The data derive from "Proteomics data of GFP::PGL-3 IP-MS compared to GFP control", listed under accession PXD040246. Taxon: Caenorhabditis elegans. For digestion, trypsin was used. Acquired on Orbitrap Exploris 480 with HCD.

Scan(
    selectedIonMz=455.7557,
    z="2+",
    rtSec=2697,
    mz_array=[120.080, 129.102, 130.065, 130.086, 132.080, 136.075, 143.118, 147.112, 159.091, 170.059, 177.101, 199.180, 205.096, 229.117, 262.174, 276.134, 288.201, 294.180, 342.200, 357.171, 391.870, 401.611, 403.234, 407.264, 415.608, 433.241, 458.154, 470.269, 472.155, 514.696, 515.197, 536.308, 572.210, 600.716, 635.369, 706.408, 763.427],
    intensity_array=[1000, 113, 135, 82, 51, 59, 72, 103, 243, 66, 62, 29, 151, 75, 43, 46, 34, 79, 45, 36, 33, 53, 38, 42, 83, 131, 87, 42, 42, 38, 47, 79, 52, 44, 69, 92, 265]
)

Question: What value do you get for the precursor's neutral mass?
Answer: Computed: 909.497 Da. Method: (m/z − 1.00728) × 2.

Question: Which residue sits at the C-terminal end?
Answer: The residue is lysine (K).

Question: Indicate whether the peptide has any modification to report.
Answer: No.

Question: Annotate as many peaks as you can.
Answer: Imm-F = 120.08, y(7) = 763.43, b(2) = 205.10, y(1)-H2O = 129.10, y(1) = 147.11, y(6) = 706.41, y(1)-NH3 = 130.09, y(2) = 294.18, y(4) = 536.31, int VE = 229.12, y(5) = 635.37, a(2) = 177.10, b(3) = 276.13, int VEL = 342.20, y(3) = 407.26

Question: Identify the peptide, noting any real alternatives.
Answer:
* FGAVELFK | very strong, 99%

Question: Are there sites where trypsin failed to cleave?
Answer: No site was missed.

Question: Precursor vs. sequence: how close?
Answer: Error +0.9 ppm vs. calculated m/z 455.7553.